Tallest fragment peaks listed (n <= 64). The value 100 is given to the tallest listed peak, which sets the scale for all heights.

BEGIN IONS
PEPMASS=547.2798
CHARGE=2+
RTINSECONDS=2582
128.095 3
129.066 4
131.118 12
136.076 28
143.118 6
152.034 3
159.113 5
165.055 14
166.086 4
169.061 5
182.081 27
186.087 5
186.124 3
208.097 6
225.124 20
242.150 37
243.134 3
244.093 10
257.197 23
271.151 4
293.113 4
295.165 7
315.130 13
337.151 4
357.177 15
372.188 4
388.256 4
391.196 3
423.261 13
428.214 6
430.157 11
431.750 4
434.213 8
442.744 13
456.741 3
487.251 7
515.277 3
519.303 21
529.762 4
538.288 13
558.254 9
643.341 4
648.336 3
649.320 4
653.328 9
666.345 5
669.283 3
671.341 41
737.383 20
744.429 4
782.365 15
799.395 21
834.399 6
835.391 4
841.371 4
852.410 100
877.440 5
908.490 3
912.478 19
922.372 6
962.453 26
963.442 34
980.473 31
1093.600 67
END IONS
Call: IQDAQDKLY
Posterior probability: 99%
PTMs: none
Chemical formula: C48H76N12O17
Monoisotopic mass: 1092.5451 Da
Mass error: -0.1 ppm
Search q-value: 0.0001
Order taken from the database: none
Peaks accounted for: 182.081 (y1 +Y), 295.165 (y2 +L), 423.261 (y3 +K), 538.288 (y4 +D), 666.345 (y5 +Q), 737.383 (y6 +A), 852.410 (y7 +D), 980.473 (y8 +Q), 242.150 (b2 +IQ), 357.177 (b3 +D), 428.214 (b4 +A), 799.395 (b7 +QDK), 912.478 (b8 +L), 456.741 (b8²⁺), 648.336 (y5-H2O), 649.320 (y5-NH3), 834.399 (y7-H2O), 835.391 (y7-NH3), 962.453 (y8-H2O), 963.442 (y8-NH3), 225.124 (b2-NH3), 782.365 (b7-NH3), 391.196 (b7-H2O²⁺), 244.093 (internal-QD), 315.130 (internal-QDA), 372.188 (internal-QDK), 430.157 (internal-DAQD), 136.076 (immonium Y)

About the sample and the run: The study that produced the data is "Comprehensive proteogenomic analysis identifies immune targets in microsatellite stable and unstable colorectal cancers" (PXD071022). The sample was prepared from Homo sapiens. Sample conditions: material: primary tumor tissue (colon); clinical group: colorectal adenocarcinoma; extract: HLA class I peptides (W6/32 immunoprecipitation). Note that the peptides were measured with no protease digestion. Instrument | Orbitrap Ascend.